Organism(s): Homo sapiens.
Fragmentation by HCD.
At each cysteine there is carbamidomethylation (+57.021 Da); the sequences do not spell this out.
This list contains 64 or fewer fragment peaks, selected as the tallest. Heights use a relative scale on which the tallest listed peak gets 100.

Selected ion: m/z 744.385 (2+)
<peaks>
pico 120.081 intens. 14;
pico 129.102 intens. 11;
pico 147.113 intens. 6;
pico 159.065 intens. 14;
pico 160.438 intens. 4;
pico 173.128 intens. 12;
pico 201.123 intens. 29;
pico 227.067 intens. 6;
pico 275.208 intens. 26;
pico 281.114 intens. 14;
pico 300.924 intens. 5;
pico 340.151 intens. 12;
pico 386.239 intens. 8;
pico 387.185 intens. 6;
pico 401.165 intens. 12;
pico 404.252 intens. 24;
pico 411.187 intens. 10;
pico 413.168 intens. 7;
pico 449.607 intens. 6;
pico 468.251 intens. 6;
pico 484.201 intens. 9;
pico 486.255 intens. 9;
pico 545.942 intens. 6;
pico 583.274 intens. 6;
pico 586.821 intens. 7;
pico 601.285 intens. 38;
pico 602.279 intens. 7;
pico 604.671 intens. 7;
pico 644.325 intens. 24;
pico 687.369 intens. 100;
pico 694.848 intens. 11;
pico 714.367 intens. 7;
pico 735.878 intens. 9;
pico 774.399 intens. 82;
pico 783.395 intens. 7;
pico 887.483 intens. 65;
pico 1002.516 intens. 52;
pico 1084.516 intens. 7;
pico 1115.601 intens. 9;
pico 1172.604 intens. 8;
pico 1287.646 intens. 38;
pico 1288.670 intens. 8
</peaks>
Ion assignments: 147.113 y1 +K, 275.208 y2 +K, 404.252 y3 +E, 687.369 y6 +PAD, 774.399 y7 +S, 887.483 y8 +L, 1002.516 y9 +D, 1115.601 y10 +L, 1172.604 y11 +G, 1287.646 y12 +N(deam), 644.325 y12^2+, 694.848 y13^2+ +T, 201.123 b2 +VT, 486.255 b5 +N(deam)GL, 601.285 b6 +D, 714.367 b7 +L, 1084.516 b11, 129.102 y1-18, 386.239 y3-18, 468.251 b5-18, 583.274 b6-18, 783.395 b8-18, 173.128 a2, 735.878 parent-17^2+, 387.185 int TN(deam)GL, 401.165 int N(deam)GLD, 413.168 int PADE
Match: VTN(deam)GLDLSPADEKK
Confidence: secure
Modified residues: deamidation on N3 | Elemental formula: C63H106N16O25 | Theoretical neutral mass: 1486.7515 Da | Explained intensity: 83% | Protein: Neurofilament medium polypeptide (NEFM, P07197) | Residues: 830-843 | Organism: Homo sapiens